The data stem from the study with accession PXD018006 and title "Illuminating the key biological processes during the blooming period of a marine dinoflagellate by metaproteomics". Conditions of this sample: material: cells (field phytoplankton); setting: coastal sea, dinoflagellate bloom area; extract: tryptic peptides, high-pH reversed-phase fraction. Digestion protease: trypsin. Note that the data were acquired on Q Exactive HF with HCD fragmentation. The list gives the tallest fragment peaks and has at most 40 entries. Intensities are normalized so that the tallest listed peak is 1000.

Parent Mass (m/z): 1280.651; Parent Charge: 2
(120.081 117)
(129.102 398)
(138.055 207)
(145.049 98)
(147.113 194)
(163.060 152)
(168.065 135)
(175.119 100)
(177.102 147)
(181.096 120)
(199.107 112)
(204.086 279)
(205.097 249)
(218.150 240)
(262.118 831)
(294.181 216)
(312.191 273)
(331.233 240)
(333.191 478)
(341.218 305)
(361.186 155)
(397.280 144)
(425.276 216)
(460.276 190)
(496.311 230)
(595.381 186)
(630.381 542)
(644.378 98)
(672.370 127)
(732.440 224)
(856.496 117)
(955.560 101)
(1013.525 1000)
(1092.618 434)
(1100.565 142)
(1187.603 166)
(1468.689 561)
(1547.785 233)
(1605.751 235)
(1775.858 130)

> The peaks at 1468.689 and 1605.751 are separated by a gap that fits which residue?
Spacing 137.062 -> histidine (H), residue mass 137.059.

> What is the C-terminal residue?
That is lysine (K).

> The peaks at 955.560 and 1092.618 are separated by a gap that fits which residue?
The observed gap, 137.058, agrees with the residue mass of histidine (H), 137.059.

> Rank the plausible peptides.
GFGVPTLIAVHPENDPNGDGLEIAK
Posterior probability: 99%
Close rivals: n/a

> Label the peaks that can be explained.
y1: 147.113
y2: 218.150
y3: 331.233
y4: 460.276
y6: 630.381
y10: 1013.525
y14: 1468.689
y15: 1605.751
y17: 1775.858
y21++: 1100.565
b2: 205.097
b3: 262.118
b4: 361.186
b7: 672.370
b9: 856.496
b10: 955.560
b11: 1092.618
b15: 1547.785
y1-H2O: 129.102
a2: 177.102
a4: 333.191
a7: 644.378
internal PT-H2O: 181.096
internal PT: 199.107
internal PTL-H2O: 294.181
internal PTL: 312.191
internal LIAV: 397.280
internal PTLI: 425.276
internal PTLIA: 496.311
internal PTLIAV: 595.381
F immonium: 120.081

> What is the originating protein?
Acetohydroxy-acid reductoisomerase (PCOR1329_LOCUS66283, A0ABN9WGG9, Prorocentrum cordatum), residues 18 to 42.

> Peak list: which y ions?
y1, y2, y3, y4, y6, y10, y14, y15, y17 and y21.